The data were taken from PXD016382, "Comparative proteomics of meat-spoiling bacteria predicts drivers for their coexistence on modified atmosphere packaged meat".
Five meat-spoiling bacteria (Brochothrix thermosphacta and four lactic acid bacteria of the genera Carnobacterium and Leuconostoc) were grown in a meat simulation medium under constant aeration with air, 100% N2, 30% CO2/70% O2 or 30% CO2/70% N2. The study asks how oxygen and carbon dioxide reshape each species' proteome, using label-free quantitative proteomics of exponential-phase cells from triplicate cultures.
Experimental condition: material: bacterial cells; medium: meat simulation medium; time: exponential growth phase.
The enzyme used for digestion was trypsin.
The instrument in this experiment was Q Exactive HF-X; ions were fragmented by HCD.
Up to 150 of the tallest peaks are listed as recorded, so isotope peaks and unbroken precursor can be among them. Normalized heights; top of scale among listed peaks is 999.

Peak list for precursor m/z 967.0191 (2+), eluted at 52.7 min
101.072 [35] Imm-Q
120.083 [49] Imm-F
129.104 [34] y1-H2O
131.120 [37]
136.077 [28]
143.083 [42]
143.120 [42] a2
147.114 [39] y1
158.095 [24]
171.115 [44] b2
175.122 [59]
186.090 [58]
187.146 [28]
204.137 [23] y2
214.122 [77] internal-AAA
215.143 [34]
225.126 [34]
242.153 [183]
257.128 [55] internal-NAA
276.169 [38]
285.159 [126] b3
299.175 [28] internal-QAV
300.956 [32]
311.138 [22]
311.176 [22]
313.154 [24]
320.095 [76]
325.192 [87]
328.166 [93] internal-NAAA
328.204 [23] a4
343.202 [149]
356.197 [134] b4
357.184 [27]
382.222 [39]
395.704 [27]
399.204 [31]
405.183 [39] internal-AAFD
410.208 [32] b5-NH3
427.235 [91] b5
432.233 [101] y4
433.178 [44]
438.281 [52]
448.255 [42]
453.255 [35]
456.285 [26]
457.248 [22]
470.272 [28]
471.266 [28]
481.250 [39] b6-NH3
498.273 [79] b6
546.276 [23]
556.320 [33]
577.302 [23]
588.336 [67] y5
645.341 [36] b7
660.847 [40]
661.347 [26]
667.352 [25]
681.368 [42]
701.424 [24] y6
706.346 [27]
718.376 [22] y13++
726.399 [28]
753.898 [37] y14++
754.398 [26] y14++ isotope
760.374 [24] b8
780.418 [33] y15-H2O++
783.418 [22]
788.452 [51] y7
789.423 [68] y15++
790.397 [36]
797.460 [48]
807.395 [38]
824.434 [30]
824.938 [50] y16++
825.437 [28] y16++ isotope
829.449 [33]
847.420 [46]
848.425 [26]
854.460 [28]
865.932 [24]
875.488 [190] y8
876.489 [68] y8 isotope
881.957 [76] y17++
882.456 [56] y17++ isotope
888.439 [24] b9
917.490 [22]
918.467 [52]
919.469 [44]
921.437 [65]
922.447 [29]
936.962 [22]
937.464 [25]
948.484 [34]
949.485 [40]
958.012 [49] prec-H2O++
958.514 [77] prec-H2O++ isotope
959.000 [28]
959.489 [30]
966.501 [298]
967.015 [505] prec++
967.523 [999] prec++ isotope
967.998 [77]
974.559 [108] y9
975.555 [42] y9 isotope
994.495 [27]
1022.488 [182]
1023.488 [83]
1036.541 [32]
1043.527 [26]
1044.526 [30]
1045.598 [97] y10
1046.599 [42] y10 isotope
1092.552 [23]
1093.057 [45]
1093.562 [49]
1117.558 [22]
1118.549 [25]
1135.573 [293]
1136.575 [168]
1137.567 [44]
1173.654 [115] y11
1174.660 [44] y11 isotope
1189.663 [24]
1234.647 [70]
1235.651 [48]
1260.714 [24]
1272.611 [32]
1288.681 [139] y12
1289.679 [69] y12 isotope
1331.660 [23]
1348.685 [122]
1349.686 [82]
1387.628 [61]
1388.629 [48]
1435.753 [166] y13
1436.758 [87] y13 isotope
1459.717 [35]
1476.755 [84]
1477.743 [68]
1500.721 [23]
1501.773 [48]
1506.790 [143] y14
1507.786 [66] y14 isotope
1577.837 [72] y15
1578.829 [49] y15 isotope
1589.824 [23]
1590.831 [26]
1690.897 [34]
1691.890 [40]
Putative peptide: AVNAAAFDQAVSSLRPMGK
Est. probability: 99%
Modified residues: none; Chemical formula: C83H137N25O26S; Calculated monoisotopic mass: 1931.9887 Da; Mass error: +18.1 ppm; Cleavages seen: 16 of 18; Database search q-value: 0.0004; Termini: one end was not made by the enzyme; Residues whose order the peaks leave open: A1-V2, P16-M17